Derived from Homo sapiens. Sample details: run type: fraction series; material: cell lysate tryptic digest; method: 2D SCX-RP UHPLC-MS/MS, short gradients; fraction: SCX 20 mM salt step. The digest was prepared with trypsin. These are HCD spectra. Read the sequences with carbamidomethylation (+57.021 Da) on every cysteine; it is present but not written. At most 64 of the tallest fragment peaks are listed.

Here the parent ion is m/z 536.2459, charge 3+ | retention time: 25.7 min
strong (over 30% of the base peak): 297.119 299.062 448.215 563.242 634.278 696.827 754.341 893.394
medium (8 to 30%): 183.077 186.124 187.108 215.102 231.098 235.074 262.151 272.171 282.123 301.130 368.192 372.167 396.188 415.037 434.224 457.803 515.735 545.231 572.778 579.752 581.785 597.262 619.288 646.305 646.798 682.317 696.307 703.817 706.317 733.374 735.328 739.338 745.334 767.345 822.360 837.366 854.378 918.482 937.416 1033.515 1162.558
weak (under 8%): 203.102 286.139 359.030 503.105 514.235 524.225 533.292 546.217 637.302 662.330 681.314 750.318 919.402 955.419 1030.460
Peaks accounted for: 262.151 y2; 448.215 y4; 563.242 y5; 282.123 y5++; 634.278 y6; 735.328 y7; 822.360 y8; 893.394 y9; 1030.460 y10; 515.735 y10++; 597.262 y11++; 646.798 y12++; 703.817 y13++; 739.338 y14++; 545.231 y5-H2O; 546.217 y5-NH3; 183.077 b2-H2O; 297.119 b3-H2O; 396.188 b4-H2O; 696.307 b6-H2O; 767.345 b7-H2O; 854.378 b8-H2O; 955.419 b9-H2O; 301.130 internal YH; 372.167 internal YHA
Peptide call: EANVYHASTAN(+0.98)GESR [strong]
Mods: deamidation on N11; Mass error: +8.7 ppm; Intensity explained: 51%; Backbone bonds with an ion: 12 of 14; Protein: Serine/threonine-protein kinase RIO1 (RIOK1, Q9BRS2); Protein positions: 191-205; Species: Homo sapiens; Order not fixed by the main ion series: G12-E13, S14-R15